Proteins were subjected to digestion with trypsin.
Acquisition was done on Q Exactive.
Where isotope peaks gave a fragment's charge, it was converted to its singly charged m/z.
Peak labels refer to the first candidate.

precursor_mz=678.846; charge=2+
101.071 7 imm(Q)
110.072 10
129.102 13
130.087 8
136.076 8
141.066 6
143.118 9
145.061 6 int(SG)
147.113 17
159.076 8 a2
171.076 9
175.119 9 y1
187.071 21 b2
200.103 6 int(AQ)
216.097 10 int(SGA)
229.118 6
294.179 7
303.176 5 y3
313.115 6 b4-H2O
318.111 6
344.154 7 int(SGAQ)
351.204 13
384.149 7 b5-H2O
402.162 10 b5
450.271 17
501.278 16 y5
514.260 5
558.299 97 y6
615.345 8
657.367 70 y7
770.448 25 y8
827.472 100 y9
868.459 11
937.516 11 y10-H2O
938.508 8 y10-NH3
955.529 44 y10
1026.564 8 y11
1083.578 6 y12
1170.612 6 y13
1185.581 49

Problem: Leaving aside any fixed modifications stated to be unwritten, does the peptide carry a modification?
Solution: No.

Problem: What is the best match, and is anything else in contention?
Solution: GESGAQGLVGPTGAR (prob. 0.99)